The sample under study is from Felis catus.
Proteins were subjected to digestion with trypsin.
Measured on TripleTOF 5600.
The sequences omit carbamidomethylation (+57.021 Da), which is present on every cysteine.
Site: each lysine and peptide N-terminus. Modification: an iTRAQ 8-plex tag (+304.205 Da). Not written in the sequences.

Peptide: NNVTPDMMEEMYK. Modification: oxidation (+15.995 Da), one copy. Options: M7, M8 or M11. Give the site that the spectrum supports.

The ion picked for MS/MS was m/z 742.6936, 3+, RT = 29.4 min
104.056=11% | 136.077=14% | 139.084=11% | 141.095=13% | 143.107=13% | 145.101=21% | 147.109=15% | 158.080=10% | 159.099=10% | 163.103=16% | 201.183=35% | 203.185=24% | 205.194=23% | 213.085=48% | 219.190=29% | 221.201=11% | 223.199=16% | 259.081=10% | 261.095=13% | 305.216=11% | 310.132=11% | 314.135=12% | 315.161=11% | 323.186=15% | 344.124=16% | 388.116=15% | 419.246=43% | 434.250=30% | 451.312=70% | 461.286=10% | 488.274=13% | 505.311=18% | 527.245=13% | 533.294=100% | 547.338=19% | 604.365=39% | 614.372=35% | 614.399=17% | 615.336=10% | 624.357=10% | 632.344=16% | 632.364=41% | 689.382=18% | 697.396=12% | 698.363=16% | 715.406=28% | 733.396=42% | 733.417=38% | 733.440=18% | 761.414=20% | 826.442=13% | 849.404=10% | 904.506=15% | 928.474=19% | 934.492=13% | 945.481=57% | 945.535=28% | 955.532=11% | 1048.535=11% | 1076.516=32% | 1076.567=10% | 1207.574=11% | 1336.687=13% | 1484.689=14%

There is a fit between y3 at 761.414 and b8 at 1207.574 and M11, and none between y3 at 761.414 and b8 at 1207.574 and M8. The fragment evidence, y3 at 761.414, b7 at 1076.516 and b8 at 1207.574, agrees with M11 but not with M7. Position of the modification: M11. Written out: NNVTPDMMEEM[Oxidation]YK.

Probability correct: 0.98
Annotated peaks: 136.077 [Imm-Y], 314.135 [internal TPD], 315.161 [internal NVT], 344.124 [internal PDM], 419.246 [b1], 451.312 [y1], 505.311 [a2], 533.294 [b2], 604.365 [a3], 614.372 [y2], 615.336 [b3-NH3], 632.364 [b3], 715.406 [b4-H2O], 733.417 [b4], 761.414 [y3], 928.474 [b6-NH3], 945.481 [b6], 1048.535 [a7], 1076.516 [b7], 1207.574 [b8]